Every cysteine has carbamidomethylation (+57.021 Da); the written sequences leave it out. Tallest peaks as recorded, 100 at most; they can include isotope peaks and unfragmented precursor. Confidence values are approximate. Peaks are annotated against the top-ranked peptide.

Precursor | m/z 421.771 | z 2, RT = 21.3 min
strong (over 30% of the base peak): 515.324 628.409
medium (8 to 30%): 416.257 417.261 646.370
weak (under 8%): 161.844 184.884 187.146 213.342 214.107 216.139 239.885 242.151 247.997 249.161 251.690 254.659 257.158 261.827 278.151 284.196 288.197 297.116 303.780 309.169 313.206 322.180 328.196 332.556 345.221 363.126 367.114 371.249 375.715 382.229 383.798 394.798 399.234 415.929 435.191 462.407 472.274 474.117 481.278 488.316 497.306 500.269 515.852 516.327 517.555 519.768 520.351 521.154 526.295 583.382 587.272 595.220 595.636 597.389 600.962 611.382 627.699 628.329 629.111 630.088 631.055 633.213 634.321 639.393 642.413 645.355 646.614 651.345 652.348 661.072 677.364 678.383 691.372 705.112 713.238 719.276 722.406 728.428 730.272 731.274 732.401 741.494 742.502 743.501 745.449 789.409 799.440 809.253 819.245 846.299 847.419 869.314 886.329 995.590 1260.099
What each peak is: y2-NH3+ (257.158); internal IVA (284.196); y3-NH3+ (328.196); y3+ (345.221); y7++ (371.249); y4-NH3+ (399.234); y4+ (416.257); y4+ iso1 (417.261); y5+ (515.324); y5+ iso1 (516.327); y6-NH3+ (611.382); y6+ (628.409); y7+ (741.494)
Match: TLIVAAVR
Reliability: 99%
Mods: none
Formula: C38H71N11O10
Calculated monoisotopic mass: 841.5385 Da
Share of listed intensity explained: 71%
From protein: Peptidase M20 dimerisation domain-containing protein (PDIGIT_LOCUS15025, A0A9W4XV39)

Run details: The analysed material came from Periconia digitata. Sample conditions: strain: Y3 (CNCM I-4278); material: mycelium. The digestion used trypsin. The instrument was timsTOF Pro.